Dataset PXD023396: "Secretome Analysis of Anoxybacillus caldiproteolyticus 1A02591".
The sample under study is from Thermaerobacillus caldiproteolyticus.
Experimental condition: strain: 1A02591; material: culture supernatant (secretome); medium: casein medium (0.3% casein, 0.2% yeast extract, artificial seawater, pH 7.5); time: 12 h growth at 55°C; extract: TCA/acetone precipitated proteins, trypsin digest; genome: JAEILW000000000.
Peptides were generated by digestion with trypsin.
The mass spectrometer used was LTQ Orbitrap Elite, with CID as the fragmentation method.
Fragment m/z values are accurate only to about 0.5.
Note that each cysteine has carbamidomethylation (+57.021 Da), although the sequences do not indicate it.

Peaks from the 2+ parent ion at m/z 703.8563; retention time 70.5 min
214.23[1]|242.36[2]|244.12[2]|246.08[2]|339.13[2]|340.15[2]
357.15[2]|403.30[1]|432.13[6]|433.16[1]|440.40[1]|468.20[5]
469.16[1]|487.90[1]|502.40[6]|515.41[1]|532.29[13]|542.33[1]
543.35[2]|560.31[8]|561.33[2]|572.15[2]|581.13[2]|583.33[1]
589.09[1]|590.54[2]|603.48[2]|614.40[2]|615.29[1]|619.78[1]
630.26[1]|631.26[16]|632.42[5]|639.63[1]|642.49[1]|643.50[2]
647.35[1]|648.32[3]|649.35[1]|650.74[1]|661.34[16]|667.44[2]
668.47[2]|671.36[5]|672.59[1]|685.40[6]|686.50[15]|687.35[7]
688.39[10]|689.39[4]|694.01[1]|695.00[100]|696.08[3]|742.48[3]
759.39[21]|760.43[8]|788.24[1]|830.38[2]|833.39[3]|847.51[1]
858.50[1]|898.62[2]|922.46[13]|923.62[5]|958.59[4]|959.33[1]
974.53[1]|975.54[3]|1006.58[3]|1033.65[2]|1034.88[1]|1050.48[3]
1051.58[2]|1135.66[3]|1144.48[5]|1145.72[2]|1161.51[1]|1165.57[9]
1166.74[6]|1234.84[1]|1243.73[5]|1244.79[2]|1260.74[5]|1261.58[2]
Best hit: QIDQYAQQWVK (confident, 99%)
Molecular formula: C64H95N17O19
Precursor error: -0.7 ppm
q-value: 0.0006
Taxon: Thermaerobacillus caldiproteolyticus
Precursor neutral mass: 1405.698 Da
Residues whose order the peaks leave open: Q1-I2, W9-K11
Matched peaks: y3 +WVK at 432.13, y4 +Q at 560.31, y5 +Q at 688.39, y6 +A at 759.39, y7 +Y at 922.46, y8 +Q at 1050.48, y9 +D at 1165.57, b5 at 648.32, b8 +AQQ at 975.54, y4-NH3 at 543.35, y5-NH3 at 671.36, y6-NH3 at 742.48, b4-NH3 at 468.20, b5-NH3 at 631.26, b9-NH3 at 1144.48, prec-H2O²⁺ at 695.00, y3 13C at 433.16, b4-NH3 13C at 469.16, y4 13C at 561.33, b5-NH3 13C at 632.42, b5 13C at 649.35, y5 13C at 689.39, y6 13C at 760.43, y7 13C at 923.62, y8 13C at 1051.58, y9 13C at 1166.74